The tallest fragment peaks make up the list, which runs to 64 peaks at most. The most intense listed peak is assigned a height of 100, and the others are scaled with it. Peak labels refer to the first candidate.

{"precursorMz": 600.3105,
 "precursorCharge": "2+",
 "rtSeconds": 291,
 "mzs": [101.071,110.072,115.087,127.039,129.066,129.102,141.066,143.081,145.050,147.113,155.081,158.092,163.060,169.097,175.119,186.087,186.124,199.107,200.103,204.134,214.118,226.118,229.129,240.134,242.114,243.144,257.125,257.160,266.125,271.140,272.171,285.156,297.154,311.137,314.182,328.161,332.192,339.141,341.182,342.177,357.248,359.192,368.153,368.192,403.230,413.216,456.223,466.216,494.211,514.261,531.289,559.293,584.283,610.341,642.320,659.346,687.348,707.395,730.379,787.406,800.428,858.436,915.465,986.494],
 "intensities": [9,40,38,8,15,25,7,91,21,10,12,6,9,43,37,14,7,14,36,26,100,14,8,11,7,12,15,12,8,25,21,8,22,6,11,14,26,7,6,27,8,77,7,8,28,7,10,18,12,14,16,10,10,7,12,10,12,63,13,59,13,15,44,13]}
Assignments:
147.11: y1+ +K
204.13: y2+ +G
332.19: y4+ +GA
403.23: y5+ +A
531.29: y6+ +Q
659.35: y7+ +Q
730.38: y8+ +A
787.41: y9+ +G
858.44: y10+ +A
915.47: y11+ +G
986.49: y12+ +A
143.08: b2+ +AA
214.12: b3+ +A
285.16: b4+ +A
342.18: b5+ +G
413.22: b6+ +A
129.10: y1-H2O+
257.16: y3-H2O+
314.18: y4-H2O+
514.26: y6-NH3+
642.32: y7-NH3+
115.09: a2+
186.12: a3+
129.07: internal-AG
186.09: internal-GAG
200.10: internal-AQ
229.13: internal-QQ-CO
257.13: internal-QQ
271.14: internal-AAAG
328.16: internal-AQQ
101.07: imm Q
Top hit: AAAAGAGAQQAGAGK (confidence 0.99)
Molecular formula: C48H82N18O18; Bond coverage: 12 of 14; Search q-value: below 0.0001; Species: Chlamydomonas reinhardtii; Observed mass: 1198.606 Da; Order taken from the database: G12-A13

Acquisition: Species of origin: Chlamydomonas reinhardtii. Sample details: strain: 21gr (CC-1690, mt+); genotype: wild type; material: cilia. Protease: trypsin. Instrument: Q Exactive HF; fragmentation: HCD.